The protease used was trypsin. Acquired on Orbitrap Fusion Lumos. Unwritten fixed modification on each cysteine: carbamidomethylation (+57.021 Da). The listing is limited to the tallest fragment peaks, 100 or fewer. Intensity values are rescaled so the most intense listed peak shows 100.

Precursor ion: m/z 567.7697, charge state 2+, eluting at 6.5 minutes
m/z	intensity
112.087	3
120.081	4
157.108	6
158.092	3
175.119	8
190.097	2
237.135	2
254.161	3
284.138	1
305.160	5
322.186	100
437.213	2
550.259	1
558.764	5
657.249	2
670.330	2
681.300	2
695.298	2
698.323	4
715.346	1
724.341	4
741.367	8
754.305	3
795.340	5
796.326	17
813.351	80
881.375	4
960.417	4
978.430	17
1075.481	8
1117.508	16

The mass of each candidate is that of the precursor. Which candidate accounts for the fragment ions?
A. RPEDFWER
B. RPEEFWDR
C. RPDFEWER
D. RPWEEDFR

D - RPWEEDFR.

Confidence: near certain
Peak identities:
112.087 imm. R-NH3
120.081 imm. F
157.108 y1-H2O
158.092 y1-NH3
175.119 y1
237.135 b2-NH3
254.161 b2
284.138 int. PW
305.160 y2-NH3
322.186 y2
437.213 y3
558.764 parent-H2O 2+
657.249 int. PWEED
670.330 a5
681.300 b5-NH3
695.298 y5
698.323 b5
795.340 b6-H2O
796.326 b6-NH3
813.351 b6
881.375 y6
960.417 b7
978.430 y7